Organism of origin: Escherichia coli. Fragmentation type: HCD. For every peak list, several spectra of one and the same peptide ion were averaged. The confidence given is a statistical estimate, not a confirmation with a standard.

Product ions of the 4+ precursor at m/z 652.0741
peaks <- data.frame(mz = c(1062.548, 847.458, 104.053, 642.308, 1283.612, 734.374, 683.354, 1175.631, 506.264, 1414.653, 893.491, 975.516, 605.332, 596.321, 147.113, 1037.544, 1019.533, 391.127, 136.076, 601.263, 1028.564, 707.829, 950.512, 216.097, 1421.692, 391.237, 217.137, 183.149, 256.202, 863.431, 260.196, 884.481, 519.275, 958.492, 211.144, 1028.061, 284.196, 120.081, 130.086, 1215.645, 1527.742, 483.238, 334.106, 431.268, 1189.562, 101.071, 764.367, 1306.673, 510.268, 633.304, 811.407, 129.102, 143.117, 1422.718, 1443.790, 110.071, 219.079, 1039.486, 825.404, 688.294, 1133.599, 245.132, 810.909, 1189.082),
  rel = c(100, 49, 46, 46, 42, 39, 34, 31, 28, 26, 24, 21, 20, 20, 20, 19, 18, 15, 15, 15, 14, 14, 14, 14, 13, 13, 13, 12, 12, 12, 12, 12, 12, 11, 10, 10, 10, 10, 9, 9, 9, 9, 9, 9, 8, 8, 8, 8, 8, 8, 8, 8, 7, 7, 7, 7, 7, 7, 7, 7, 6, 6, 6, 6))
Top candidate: MITHISPLGSMDM(+15.99)LSQLEVDMLK - moderate; or MITHISPLGSM(+15.99)DMLSQLEVDMLK - very weak
The peaks do not settle the modification site.
Identified fragments (best match):
mz,ion
147.113,y_1
260.196,y_2
391.237,y_3
506.264,y_4
605.332,y_5
734.374,y_6
847.458,y_7
975.516,y_8
1062.548,y_9
1175.631,y_10
245.132,b_2
483.238,b_4
596.321,b_5
683.354,b_6
893.491,b_8
950.512,b_9
1037.544,b_10
519.275,b_10^2
1283.612,b_12
642.308,b_12^2
129.102,y_1-H2O
130.086,y_1-NH3
958.492,y_8-NH3
1019.533,b_10-H2O
510.268,b_10-H2O^2
633.304,b_12-H2O^2
217.137,a_2
183.149,internal PL-CO
211.144,internal PL
216.097,internal SQ
219.079,internal SM
334.106,internal SMD
391.127,internal GSMD
601.263,internal PLGSMD
101.071,imm Q
104.053,imm M
110.071,imm H